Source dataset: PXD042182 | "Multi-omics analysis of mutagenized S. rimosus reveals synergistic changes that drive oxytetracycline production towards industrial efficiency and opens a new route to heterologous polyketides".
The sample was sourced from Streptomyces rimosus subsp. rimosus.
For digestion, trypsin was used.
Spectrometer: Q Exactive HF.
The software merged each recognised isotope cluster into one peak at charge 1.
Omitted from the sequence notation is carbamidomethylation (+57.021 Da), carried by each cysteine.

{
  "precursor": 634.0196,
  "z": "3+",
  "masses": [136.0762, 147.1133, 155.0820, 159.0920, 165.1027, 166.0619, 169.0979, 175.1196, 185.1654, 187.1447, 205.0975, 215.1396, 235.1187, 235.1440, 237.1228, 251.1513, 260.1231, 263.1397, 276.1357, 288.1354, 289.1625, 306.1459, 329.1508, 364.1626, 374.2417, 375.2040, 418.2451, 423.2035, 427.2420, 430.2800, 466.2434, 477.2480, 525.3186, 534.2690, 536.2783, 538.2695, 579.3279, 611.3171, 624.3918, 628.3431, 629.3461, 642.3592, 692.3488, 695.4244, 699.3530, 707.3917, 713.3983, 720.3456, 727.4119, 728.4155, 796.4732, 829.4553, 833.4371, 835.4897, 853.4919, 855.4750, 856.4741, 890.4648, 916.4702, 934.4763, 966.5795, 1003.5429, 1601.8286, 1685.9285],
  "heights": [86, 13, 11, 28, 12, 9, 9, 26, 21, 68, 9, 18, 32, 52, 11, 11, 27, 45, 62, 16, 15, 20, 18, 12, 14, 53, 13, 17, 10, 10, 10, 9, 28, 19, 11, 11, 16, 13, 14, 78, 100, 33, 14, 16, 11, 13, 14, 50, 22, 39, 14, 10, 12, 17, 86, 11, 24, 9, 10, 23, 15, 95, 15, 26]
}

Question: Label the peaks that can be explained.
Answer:
mz,ion
147.11,y1 +K
525.32,y4 +HLQ
624.39,y5 +V
695.42,y6 +A
796.47,y7 +T
853.49,y8 +G
427.24,y8^2
966.58,y9 +I
1685.93,y15
215.14,b2 +TI
934.48,b8
835.49,y8-18
418.25,y8-18^2
916.47,b8-18
187.14,a2
628.34,parent-17^3
364.16,int. PHE
477.25,int. IPHE
534.27,int. PHELG
159.09,imm(W)

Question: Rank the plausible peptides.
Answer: TIPHELGWIGTAVHLQK
Confidence in the match: 99%